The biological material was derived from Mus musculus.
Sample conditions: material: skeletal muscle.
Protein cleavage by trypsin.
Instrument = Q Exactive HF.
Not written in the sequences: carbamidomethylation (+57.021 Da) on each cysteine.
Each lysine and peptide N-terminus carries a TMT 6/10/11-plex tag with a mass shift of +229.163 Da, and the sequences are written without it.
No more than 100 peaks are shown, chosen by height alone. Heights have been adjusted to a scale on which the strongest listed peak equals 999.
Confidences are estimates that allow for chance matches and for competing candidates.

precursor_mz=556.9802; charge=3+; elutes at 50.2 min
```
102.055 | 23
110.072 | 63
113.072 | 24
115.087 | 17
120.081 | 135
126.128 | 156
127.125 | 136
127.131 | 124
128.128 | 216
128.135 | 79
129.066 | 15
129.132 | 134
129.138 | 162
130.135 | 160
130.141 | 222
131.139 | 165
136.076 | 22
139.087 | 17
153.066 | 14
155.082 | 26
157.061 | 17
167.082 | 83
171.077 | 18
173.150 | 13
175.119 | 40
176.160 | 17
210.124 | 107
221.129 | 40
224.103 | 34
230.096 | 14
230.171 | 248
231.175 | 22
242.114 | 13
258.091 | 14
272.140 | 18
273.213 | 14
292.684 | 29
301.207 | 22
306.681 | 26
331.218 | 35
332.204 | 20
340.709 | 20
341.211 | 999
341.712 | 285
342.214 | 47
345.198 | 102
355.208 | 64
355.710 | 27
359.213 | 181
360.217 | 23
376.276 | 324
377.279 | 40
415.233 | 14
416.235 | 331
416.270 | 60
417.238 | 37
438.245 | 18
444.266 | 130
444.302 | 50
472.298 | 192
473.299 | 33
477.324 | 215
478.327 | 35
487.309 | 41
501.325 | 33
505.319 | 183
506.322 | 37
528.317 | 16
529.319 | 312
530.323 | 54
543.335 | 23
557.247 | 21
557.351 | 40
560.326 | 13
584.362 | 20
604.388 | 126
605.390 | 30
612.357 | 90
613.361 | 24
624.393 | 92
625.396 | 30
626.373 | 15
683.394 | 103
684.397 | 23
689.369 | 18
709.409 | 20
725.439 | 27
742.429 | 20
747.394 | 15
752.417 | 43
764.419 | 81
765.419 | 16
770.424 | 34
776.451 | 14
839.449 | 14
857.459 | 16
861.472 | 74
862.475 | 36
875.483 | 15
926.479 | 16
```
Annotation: {"120.08": "Imm-F", "126.13": "tag reporter", "127.13": "tag reporter", "127.13": "tag reporter", "128.13": "tag reporter", "128.14": "tag reporter", "129.13": "tag reporter", "129.14": "tag reporter", "130.14": "tag reporter", "130.14": "tag reporter", "131.14": "tag reporter", "224.10": "int(PGS-H2O)", "230.17": "whole tag", "231.18": "whole tag M+1", "242.11": "int(PGS)", "273.21": "a1", "301.21": "b1", "376.28": "y1", "377.28": "y1 M+1", "416.24": "b2", "417.24": "b2 M+1", "477.32": "y2", "478.33": "y2 M+1", "501.33": "a3", "529.32": "b3", "530.32": "b3 M+1", "624.39": "y3", "625.40": "y3 M+1", "626.37": "b4", "683.39": "b5", "684.40": "b5 M+1", "725.44": "y4", "742.43": "a6", "752.42": "b6-H2O", "770.42": "b6", "839.45": "b7-H2O", "857.46": "b7", "926.48": "b8-H2O"}
Suggested sequence: ADLPGSSSTFTK (confident)
Formula: C68[13C]8H123N15[15N]2O24
Matched intensity: 50%
Species: Mus musculus
Observed mass: 1667.919 Da
Order not shown by the fragments: none